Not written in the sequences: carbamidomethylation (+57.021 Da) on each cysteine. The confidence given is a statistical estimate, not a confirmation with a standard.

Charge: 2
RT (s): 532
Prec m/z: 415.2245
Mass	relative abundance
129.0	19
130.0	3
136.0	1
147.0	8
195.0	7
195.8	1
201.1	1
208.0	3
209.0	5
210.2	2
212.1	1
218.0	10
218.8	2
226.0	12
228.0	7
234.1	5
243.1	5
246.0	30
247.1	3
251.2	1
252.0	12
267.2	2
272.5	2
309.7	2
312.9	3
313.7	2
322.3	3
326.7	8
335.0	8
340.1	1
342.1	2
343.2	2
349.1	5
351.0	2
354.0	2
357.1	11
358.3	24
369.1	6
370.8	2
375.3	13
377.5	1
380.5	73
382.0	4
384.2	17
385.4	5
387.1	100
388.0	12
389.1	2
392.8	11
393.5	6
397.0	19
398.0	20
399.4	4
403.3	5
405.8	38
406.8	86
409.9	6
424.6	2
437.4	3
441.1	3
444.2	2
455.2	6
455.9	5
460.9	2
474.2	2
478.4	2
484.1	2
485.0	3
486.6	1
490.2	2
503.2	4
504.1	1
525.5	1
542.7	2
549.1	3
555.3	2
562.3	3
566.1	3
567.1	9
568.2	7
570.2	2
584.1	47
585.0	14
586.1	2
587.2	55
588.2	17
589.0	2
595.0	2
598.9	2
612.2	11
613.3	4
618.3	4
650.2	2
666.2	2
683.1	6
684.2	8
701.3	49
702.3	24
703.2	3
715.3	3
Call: KNPDEVK, near certain, 99%
Chemical formula: C35H60N10O13 | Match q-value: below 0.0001
Peak annotations:
mz,ion
129.0,y1-H2O
147.0,y1
226.0,b2-NH3
243.1,b2
246.0,y2
357.1,y3-H2O
405.8,precursor-H2O^2+
455.2,b4
490.2,y4
566.1,b5-H2O
567.1,b5-NH3
570.2,y5-NH3
584.1,b5
585.0,b5 isotope
587.2,y5
588.2,y5 isotope
666.2,b6-NH3
684.2,y6-NH3
701.3,y6
702.3,y6 isotope

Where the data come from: Proteolysis: trypsin. Tandem mass spectra were obtained by CID. The fragment scans are low resolution (about ±0.5 m/z).